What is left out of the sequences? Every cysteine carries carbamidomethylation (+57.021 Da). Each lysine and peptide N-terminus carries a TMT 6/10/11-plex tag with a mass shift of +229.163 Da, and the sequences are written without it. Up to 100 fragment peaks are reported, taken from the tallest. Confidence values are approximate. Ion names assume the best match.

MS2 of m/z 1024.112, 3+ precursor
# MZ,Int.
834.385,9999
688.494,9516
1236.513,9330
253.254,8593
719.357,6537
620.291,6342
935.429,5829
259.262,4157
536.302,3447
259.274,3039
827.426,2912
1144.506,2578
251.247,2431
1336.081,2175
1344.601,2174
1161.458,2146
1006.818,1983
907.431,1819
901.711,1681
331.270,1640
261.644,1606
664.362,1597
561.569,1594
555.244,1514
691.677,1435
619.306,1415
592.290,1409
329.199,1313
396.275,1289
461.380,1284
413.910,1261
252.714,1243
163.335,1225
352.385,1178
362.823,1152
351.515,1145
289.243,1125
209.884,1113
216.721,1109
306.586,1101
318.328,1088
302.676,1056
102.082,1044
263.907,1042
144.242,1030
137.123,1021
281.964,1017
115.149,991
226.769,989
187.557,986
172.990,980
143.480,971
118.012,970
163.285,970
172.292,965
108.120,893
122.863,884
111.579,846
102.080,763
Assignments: 834.39 [b5] | 1236.51 [b9] | 719.36 [b4] | 620.29 [b3] | 935.43 [b6] | 536.30 [y2] | 827.43 [y4] | 1144.51 [y7] | 907.43 [a6] | 664.36 [y3] | 592.29 [a3]
Plausible peptides:
  TCEVDTADDMETDLTDSDYQCK (confidence 0.90)
From protein: Poly [ADP-ribose] polymerase (MGAL_10B032600, A0A8B6CYA7)
Location: 1898-1919
Protein's organism: Mytilus galloprovincialis
Precursor neutral mass: 3069.314 Da

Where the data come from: The sample comes from Mytilus galloprovincialis. The sample: material: oocytes; multiplexed conditions: seawater control, DMSO 1.5 M, ethylene glycol 1.5 M, each cryoprotectant with flash freezing or monitored slow freezing; fraction: 1. Protease: trypsin. Data acquired on LTQ Orbitrap Elite.